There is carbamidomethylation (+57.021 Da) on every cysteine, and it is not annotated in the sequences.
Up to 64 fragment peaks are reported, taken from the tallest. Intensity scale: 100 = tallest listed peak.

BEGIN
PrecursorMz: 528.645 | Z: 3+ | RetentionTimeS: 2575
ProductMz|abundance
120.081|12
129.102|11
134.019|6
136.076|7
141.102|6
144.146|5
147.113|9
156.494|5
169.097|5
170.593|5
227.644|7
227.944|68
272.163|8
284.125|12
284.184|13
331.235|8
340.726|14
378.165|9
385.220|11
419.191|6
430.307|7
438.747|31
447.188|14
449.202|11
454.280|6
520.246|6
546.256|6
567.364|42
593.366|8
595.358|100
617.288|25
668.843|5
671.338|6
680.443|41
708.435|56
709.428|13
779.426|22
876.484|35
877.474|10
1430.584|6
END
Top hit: LDRPIIPADYVAIK
Confidence: 0.99
Modified residues: none | Formula: C74H122N18O20 | Calculated monoisotopic mass: 1582.9083 Da | Backbone bonds with an ion: 8 of 13 | Protein match: Carbamoyl-phosphate synthase [ammonia], mitochondrial (CPS1, A0A0P6J923) | Residues: 1297-1310 | Taxon: Heterocephalus glaber | Termini: one end was not made by the enzyme
Ions assigned:
m/z 147.11: y1
m/z 331.24: y3
m/z 430.31: y4
m/z 593.37: y5
m/z 779.43: y7
m/z 876.48: y8
m/z 438.75: y8^2
m/z 385.22: b3
m/z 595.36: b5
m/z 708.44: b6
m/z 129.10: y1-H2O
m/z 567.36: a5
m/z 680.44: a6
m/z 141.10: int. PA-CO
m/z 169.10: int. PA
m/z 284.13: int. PAD
m/z 378.17: int. DYV
m/z 447.19: int. PADY
m/z 449.20: int. ADYV
m/z 546.26: int. PADYV
m/z 136.08: immonium Y

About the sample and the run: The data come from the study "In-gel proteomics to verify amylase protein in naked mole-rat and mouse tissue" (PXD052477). Organisms in this study: Mus musculus and Heterocephalus glaber. Sample details: extract: in-gel tryptic digest. Digest: trypsin. Instrument: Orbitrap Exploris 480; fragmentation: HCD.